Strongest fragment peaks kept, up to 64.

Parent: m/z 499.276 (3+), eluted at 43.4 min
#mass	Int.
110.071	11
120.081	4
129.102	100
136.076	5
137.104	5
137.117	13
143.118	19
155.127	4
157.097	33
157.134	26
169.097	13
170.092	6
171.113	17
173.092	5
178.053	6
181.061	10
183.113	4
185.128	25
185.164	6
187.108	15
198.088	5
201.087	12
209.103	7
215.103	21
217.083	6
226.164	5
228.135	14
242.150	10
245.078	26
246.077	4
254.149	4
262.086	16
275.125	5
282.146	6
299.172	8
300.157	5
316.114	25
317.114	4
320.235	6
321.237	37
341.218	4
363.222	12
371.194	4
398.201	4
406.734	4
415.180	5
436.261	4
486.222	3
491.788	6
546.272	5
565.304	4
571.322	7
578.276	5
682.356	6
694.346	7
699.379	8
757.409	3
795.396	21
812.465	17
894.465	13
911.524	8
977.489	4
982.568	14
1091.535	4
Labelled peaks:
* 155.127 = y1
* 226.164 = y2
* 363.222 = y3
* 571.322 = y5
* 699.379 = y6
* 812.465 = y7
* 406.734 = y7^2
* 911.524 = y8
* 982.568 = y9
* 491.788 = y9^2
* 215.103 = b2
* 415.180 = b4
* 137.117 = y1-H2O
* 682.356 = y6-NH3
* 187.108 = a2
* 110.071 = immonium H
Best hit: VDEAVAVLQAHHAK[Label:13C(6)15N(2)]
Confidence: 0.99
Cleavages seen: 10 of 13 | Taxon: Homo sapiens | Residues whose order the peaks leave open: V1-D2, E3-A4, A10-H11

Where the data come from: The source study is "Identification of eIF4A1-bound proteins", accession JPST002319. Species of origin: Homo sapiens. Experimental condition: strain: HEK293; material: cells; extract: streptavidin pulldown; silac mix: light naive cells vs heavy SBP-tagged eIF4A1-expressing cells. Proteolysis was carried out with trypsin. Instrument | Q Exactive.